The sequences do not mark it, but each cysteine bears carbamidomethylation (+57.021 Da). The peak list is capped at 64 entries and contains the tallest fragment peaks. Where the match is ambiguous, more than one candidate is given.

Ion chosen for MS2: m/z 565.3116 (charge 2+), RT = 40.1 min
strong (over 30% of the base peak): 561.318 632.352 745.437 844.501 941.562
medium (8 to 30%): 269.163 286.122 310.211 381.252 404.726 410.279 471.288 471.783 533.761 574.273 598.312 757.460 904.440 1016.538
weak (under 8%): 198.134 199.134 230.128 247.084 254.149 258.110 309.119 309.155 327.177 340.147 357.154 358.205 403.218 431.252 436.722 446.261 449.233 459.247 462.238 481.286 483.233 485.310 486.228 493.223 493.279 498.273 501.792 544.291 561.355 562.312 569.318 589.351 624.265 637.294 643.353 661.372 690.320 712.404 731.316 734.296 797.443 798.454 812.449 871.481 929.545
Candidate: GMPVIAWTVR
Est. probability: 0.99
PTMs: none | Formula: C52H84N14O12S | Theoretical neutral mass: 1128.6114 Da | Explained intensity: 53% | Bond coverage: 5 of 9 | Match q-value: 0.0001 | Protein match: Glycerophosphoryl diester phosphodiesterase (CCNA_02240, A0A0H3C9X0) | Residues whose order the peaks leave open: G1-M2, W7-R10
Fragment matches:
mz,ion
745.437,y6
632.352,y5
561.318,y4
941.562,y8
844.501,y7
471.288,y8^2
310.211,int(PVI)
286.122,b3
381.252,int(PVIA)
498.273,b5
358.205,y3-NH3
569.318,b6
544.291,y4-NH3

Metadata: The sample was taken from Caulobacter vibrioides NA1000. Experimental condition: strain: NA1000; material: whole cells. Protein cleavage by trypsin. The mass spectrometer was timsTOF Pro.